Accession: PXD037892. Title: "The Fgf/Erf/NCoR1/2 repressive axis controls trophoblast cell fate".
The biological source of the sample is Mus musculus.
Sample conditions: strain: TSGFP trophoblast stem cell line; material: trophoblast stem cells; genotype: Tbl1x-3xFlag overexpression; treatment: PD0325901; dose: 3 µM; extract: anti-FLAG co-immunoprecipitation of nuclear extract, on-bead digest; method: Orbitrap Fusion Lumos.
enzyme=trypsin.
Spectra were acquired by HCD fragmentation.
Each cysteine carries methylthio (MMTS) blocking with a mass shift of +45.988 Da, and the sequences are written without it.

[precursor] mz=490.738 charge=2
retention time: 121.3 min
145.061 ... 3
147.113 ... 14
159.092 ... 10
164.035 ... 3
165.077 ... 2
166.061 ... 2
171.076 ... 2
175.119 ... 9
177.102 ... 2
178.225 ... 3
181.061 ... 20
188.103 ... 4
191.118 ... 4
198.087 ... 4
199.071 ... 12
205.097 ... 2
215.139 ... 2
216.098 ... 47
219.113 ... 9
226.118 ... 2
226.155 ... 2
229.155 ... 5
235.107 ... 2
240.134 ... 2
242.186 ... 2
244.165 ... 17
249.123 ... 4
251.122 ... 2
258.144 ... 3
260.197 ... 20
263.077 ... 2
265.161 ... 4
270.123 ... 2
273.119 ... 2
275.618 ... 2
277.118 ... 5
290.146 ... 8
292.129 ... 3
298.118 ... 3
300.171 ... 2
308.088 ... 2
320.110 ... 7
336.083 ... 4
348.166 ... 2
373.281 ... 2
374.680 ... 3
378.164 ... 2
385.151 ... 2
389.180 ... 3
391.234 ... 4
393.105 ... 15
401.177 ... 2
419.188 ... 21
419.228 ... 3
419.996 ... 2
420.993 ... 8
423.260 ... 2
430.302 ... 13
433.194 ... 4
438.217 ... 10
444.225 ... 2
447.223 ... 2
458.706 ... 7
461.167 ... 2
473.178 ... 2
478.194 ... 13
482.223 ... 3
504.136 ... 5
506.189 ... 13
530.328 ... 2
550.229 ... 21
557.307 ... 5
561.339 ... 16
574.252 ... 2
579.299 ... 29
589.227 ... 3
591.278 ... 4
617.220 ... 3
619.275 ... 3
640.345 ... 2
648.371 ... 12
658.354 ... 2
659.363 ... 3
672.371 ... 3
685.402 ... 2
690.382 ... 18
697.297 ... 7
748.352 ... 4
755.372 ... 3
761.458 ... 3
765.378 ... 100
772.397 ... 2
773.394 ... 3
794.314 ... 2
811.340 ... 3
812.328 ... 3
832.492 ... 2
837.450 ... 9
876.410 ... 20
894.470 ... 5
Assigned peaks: 147.113 y1+ +K | 260.197 y2+ +I | 373.281 y3+ +I | 430.302 y4+ +G | 579.299 y5+ +C | 765.378 y6+ +W | 447.223 y7++ +Q | 216.098 b2+ +SQ | 242.186 y2-H2O+ | 748.352 y6-NH3+ | 374.680 y6-NH3++ | 876.410 y7-NH3+ | 198.087 b2-H2O+ | 199.071 b2-NH3+ | 385.151 b3-NH3+ | 188.103 a2+ | 482.223 p-NH3++ | 308.088 internal-WC-CO | 320.110 internal-CGI | 336.083 internal-WC | 393.105 internal-WCG | 433.194 internal-CGII | 506.189 internal-WCGI | 159.092 immonium W
Candidate: SQWCGIIK [very high, 99%]
Calculated mass: 979.4619 Da; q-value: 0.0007; Protein: LINE-1 type transposase domain-containing protein 1 (L1td1, Q587J6); Position in protein: 723-730; Organism: Mus musculus
Likely interfering peptide: KEWLTNFMEDR, 3+, precursor 490.23. Ions: 175.119 y1+ | 258.144 b2+ | 290.146 y2+ | 419.188 y3+ | 444.225 b3+ | 550.229 y4+ | 557.307 b4+ | 658.354 b5+ | 697.297 y5+ | 772.397 b6+ | 811.340 y6+